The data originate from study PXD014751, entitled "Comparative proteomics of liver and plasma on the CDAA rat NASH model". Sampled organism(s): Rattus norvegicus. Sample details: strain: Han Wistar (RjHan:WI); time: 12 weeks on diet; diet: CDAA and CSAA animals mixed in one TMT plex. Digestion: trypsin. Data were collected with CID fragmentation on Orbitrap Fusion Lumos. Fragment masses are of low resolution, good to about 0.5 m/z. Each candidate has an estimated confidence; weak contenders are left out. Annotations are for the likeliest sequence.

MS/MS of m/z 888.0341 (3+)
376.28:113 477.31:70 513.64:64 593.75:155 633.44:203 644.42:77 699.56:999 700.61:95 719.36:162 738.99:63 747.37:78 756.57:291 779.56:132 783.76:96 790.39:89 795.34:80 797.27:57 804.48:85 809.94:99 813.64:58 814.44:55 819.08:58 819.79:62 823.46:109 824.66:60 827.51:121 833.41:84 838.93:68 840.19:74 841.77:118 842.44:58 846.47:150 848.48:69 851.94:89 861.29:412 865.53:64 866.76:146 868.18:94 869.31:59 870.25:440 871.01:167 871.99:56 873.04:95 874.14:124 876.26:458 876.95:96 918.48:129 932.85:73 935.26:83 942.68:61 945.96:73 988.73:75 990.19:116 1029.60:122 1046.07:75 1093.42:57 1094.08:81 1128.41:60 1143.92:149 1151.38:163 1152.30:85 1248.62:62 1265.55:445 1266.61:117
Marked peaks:
376.28  y1 +K[TMT6plex]
477.31  y2 +T
719.36  y4 +NQ
593.75  y7²⁺ +C[Carbamidomethyl]C[Carbamidomethyl]M[Oxidation]
699.56  y9²⁺ +PN
756.57  y10²⁺ +N
813.64  y11²⁺ +N
841.77  y12²⁺ +G
942.68  y15²⁺ +GGS
1151.38  b10
1265.55  b11 +N
633.44  b11²⁺
738.99  b13²⁺ +PN
819.08  b14²⁺ +C[Carbamidomethyl]
1029.60  b17²⁺ +C[Carbamidomethyl]M[Oxidation]N
1143.92  b19²⁺ +QT
848.48  y5-H2O
747.37  y10-H2O²⁺
804.48  y11-H2O²⁺
809.94  b14-H2O²⁺
1152.30  b10 13C
1266.61  b11 13C
Top candidate: [TMT6plex]-DGGC[Carbamidomethyl]C[Carbamidomethyl]GGSGNNPNC[Carbamidomethyl]C[Carbamidomethyl]M[Oxidation]NQTK[TMT6plex] 99%
Modifications: a TMT 6/10/11-plex tag on the N-terminus, carbamidomethylation on C4, carbamidomethylation on C5, carbamidomethylation on C14, carbamidomethylation on C15, oxidation on M16 and a TMT 6/10/11-plex tag on K20; Molecular formula: C94[13C]8H166N32[15N]2O39S5; Calculated mass: 2661.0864 Da; Mass error: -2.2 ppm; Explained intensity: 44%; Bond coverage: 11 of 19; From protein: Xanthine dehydrogenase/oxidase (Xdh, P22985); Residues: 165-184; Order not fixed by the main ion series: D1-C5, G6-S8, P12-N13, C15-M16